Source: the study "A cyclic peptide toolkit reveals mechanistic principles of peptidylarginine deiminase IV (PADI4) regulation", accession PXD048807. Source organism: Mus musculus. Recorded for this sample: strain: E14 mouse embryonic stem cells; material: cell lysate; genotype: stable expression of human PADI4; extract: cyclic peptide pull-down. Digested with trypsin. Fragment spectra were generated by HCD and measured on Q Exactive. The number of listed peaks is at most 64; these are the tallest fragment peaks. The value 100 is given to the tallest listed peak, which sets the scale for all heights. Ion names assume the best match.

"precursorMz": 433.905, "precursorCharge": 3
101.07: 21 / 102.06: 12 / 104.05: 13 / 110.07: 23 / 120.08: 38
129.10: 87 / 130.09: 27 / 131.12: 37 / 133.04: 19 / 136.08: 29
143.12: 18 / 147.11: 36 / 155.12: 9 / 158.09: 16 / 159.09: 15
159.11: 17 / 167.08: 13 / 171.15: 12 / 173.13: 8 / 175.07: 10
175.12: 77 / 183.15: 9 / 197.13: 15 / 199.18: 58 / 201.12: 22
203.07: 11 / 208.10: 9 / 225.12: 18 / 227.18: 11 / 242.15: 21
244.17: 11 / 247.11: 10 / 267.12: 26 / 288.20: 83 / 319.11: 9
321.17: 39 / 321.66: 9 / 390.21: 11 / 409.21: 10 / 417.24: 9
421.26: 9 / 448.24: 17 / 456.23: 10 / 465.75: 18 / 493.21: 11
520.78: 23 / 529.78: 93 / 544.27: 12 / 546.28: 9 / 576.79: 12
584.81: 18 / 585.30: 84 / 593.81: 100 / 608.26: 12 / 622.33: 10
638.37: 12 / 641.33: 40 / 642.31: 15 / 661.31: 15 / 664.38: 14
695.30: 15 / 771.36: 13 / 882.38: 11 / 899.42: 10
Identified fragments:
y(1)	175.12
y(2)	288.20
y(3)	417.24
y(4)	546.28
y(6)²⁺	409.21
y(7)²⁺	465.75
y(8)²⁺	529.78
y(9)²⁺	593.81
b(2)	242.15
y(1)-NH3	158.09
y(8)-H2O²⁺	520.78
y(9)-H2O²⁺	584.81
y(9)-NH3²⁺	585.30
b(2)-NH3	225.12
immonium Q	101.07
immonium E	102.06
Peptide candidates:
1) LQQLRDEELR (prob. 0.99)
Theoretical neutral mass: 1298.6943 Da | Share of listed intensity explained: 41% | Bonds covered: 8 of 9 | Residues whose order the peaks leave open: R5-D6